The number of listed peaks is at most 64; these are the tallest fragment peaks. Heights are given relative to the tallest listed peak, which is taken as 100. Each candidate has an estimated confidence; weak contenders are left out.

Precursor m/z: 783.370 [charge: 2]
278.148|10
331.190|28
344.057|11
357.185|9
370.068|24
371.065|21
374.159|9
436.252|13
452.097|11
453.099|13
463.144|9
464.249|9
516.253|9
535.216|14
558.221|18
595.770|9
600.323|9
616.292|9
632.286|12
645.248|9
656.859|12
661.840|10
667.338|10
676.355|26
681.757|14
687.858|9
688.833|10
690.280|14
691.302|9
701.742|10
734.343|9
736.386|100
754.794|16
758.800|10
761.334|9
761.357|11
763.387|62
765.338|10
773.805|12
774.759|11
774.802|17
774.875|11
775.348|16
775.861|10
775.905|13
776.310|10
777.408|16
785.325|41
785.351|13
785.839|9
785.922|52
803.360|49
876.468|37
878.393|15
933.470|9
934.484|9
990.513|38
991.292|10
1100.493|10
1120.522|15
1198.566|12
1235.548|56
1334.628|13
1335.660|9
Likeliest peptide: TMDDLNLSTSEALR
Posterior probability: 0.90
Mods: none
Molecular formula: C63H108N18O26S
Backbone bonds with an ion: 6 of 13
Annotation:
278.148|10 [none]
331.190|28 [none]
344.057|11 [none]
357.185|9 [none]
370.068|24 [none]
371.065|21 [none]
374.159|9 [none]
436.252|13 [none]
452.097|11 [none]
453.099|13 [none]
463.144|9 [b4]
464.249|9 [none]
516.253|9 [none]
535.216|14 [none]
558.221|18 [b5-H2O]
595.770|9 [none]
600.323|9 [none]
616.292|9 [none]
632.286|12 [none]
645.248|9 [none]
656.859|12 [none]
661.840|10 [none]
667.338|10 [y12²⁺]
676.355|26 [y6]
681.757|14 [none]
687.858|9 [none]
688.833|10 [none]
690.280|14 [b6]
691.302|9 [none]
701.742|10 [none]
734.343|9 [none]
736.386|100 [none]
754.794|16 [none]
758.800|10 [none]
761.334|9 [none]
761.357|11 [none]
763.387|62 [y7]
765.338|10 [none]
773.805|12 [none]
774.759|11 [none]
774.802|17 [none]
774.875|11 [none]
775.348|16 [none]
775.861|10 [none]
775.905|13 [none]
776.310|10 [none]
777.408|16 [none]
785.325|41 [none]
785.351|13 [b7-H2O]
785.839|9 [none]
785.922|52 [none]
803.360|49 [b7]
876.468|37 [y8]
878.393|15 [none]
933.470|9 [none]
934.484|9 [none]
990.513|38 [y9]
991.292|10 [none]
1100.493|10 [none]
1120.522|15 [none]
1198.566|12 [none]
1235.548|56 [none]
1334.628|13 [none]
1335.660|9 [none]

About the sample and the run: Enzymatic digestion was performed using trypsin. The instrument was timsTOF Pro.